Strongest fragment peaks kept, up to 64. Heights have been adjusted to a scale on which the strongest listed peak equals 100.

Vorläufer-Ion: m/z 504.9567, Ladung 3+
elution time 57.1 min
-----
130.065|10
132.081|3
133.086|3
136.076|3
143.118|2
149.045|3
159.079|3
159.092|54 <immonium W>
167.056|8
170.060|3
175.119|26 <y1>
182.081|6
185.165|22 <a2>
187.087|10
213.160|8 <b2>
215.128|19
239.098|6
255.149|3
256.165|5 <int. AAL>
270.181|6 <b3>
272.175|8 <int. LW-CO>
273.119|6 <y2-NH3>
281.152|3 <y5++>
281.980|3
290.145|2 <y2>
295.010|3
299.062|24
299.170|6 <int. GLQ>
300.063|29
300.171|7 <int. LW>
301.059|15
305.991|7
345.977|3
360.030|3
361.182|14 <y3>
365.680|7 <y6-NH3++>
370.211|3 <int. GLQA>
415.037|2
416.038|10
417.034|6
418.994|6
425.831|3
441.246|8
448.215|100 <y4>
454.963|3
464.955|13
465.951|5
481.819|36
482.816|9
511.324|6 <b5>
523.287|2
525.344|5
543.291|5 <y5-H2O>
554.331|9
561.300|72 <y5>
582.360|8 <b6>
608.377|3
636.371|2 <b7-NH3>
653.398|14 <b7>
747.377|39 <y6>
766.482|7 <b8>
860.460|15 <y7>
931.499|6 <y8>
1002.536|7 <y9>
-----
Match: LVGLQAALWLSADR
Match confidence: 99%
Close rivals: none
Modifications: none | Molecular formula: C69H113N19O19 | Theoretical neutral mass: 1511.8460 Da | Protein: Fanconi anemia group G protein (FANCG, O15287) | Location: 142-155

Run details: Source species: Homo sapiens. The protease used was trypsin. Fragmented by HCD.